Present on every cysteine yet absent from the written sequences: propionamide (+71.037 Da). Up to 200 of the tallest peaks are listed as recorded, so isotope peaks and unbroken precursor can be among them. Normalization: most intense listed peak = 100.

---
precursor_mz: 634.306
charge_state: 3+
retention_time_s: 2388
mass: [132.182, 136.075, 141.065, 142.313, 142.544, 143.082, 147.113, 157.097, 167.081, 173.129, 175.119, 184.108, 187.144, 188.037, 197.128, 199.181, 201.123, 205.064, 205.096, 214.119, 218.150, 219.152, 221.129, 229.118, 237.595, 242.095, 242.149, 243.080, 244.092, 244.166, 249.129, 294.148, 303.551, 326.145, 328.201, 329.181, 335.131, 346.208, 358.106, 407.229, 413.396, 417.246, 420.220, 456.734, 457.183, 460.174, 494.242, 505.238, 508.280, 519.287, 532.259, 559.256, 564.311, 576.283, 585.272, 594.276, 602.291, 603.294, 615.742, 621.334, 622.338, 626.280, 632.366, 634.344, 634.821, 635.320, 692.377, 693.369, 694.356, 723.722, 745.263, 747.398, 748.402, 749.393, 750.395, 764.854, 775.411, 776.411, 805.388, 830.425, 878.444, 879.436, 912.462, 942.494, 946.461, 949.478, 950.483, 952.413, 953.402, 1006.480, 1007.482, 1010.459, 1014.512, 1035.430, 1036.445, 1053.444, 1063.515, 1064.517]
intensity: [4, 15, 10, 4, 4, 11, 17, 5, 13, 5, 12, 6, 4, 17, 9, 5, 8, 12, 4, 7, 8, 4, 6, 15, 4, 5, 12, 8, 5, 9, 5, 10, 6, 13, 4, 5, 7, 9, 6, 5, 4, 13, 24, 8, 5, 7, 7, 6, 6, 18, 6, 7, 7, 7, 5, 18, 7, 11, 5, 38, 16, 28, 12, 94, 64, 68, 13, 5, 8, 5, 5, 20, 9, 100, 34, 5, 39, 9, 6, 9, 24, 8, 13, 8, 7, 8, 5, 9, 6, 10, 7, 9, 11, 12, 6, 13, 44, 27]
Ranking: {"AAVNGYSSSDTVGAGFAQAK": "99%"}
PTMs: none; Formula: C81H125N23O30; Intensity explained: 28%; From protein: Heat shock 70 kDa protein 12A (HSPA12A, A0AAA9RXG1); Species: Bos taurus; Measured neutral mass: 1899.896 Da
Peak labels:
136.075,imm Y
143.082,b2
147.113,y1
201.123,y2-NH3
218.150,y2
242.149,b3
328.201,y3-H2O
329.181,y3-NH3
346.208,y3
417.246,y4
559.256,b6-NH3
564.311,y5
576.283,b6
621.334,y6
622.338,y6 isotope
692.377,y7
749.393,y8
750.395,y8 isotope
764.854,y16-NH3²⁺
952.413,b10
1035.430,b11-H2O
1053.444,b11
Apparently also in the isolation window: GM[Oxidation]GGAMDLVSSAR (2+, m/z 634.29): y1 175.119, b2 205.064, y4 420.220, y5 519.287, y7 747.398, y8 878.444, y9 949.478, y11 1063.515

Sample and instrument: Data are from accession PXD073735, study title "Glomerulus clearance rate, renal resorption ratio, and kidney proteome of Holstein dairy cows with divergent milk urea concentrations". The sample comes from Bos taurus. Sample conditions: strain: German Holstein; material: kidney cortex and medulla; medium: total mixed ration, 15% crude protein. The peptides result from digestion with trypsin. MS used: Q Exactive HF.